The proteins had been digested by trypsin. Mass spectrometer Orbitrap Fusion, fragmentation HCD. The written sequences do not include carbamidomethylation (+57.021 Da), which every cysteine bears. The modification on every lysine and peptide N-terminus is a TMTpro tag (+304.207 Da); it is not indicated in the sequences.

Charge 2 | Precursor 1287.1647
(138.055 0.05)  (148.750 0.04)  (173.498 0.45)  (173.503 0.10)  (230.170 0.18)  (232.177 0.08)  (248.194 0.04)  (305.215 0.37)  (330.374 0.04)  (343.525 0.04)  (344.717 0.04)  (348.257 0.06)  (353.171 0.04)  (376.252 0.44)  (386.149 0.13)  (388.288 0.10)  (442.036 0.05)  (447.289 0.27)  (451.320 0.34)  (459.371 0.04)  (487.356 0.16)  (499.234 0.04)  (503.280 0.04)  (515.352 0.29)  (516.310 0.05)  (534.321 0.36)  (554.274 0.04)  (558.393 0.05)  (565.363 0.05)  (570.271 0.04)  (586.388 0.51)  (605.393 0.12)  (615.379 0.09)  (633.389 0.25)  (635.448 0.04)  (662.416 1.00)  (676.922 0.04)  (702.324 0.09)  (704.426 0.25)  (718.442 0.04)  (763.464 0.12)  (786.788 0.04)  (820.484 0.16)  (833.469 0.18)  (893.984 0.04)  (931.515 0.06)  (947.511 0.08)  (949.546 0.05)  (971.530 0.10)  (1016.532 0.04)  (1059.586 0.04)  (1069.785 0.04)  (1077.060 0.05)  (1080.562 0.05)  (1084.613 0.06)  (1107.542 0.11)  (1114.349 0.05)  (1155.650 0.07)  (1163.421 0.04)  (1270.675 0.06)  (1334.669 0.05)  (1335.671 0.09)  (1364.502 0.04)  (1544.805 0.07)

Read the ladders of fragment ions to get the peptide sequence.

Precursor m/z 1287.1647, charge 2+, neutral mass 2572.315 Da.

The y series goes from the C-terminus, and its starting value is water plus a proton (19.018):
y1 451.320: +432.302 = K(+304.21)
y2 565.363: +114.043 = N
y3 662.416: +97.053 = P
y4 763.464: +101.048 = T
y5 820.484: +57.020 = G
Difference between MH+ and the last y ion: 1752.84 = a gap, left open

b ladder from the N-terminus, baseline proton = 1.007:
b1 376.252: +375.245 = A with the terminal +304.21
b2 447.289: +71.037 = A
b3 534.321: +87.032 = S
b4 633.389: +99.068 = V
b5 704.426: +71.037 = A
b6 833.469: +129.043 = E
b7 947.511: +114.042 = N
b8 1107.542: +160.031 = C(+57.02)
b10 1334.669: +227.127 = perhaps A + R, or L/I + N, or Q + V (order unknown)

The complement of y 820.484 lies 419.18 from b 1334.669: a gap, left open

So far the sequence reads AASVAENC[gap 227.127][gap 419.18]GTPNK, with masses in place of the unread parts.

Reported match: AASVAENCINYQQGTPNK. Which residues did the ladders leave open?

227.127: IN, 227.127 by calculation
419.18: YQQ, 419.180 by calculation
Total: 2572.320 Da calculated, 2572.315 Da from the precursor.

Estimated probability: 0.99
Annotated peaks: y(3) at 662.416, b(1) at 376.252, whole tag at 305.215, b(3) at 534.321, y(1) at 451.320, b(2) at 447.289, b(5) at 704.426, b(4) at 633.389, b(6) at 833.469, y(5) at 820.484, a(4) at 605.393, y(4) at 763.464, b(8) at 1107.542, b(4)-H2O at 615.379, b(7) at 947.511, a(1) at 348.257, y(6)-NH3 at 931.515, b(10) at 1334.669, b(3)-H2O at 516.310, y(2) at 565.363